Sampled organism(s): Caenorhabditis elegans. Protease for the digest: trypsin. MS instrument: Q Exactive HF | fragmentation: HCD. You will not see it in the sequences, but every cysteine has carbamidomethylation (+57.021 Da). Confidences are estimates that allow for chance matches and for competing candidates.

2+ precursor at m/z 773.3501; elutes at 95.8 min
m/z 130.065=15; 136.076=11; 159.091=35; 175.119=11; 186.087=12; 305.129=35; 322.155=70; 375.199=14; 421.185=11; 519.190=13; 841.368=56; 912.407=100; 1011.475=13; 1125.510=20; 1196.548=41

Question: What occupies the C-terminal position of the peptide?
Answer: R = arginine.

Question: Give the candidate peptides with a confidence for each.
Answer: WYANVASYTDAER
Match confidence: confident, 99%
Alternative assignments: nothing close

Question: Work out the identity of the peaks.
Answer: 175.119 is y1+, 375.199 is y3+, 841.368 is y7+, 912.407 is y8+, 1011.475 is y9+, 1125.510 is y10+, 1196.548 is y11+, 421.185 is b3+, 322.155 is a2+, 186.087 is int(AN), 136.076 is imm(Y), 159.091 is imm(W)

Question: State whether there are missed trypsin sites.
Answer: No missed cleavages.

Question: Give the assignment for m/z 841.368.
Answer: m/z 841.368: y7+, the last 7 residues (SYTDAER), charge 1+.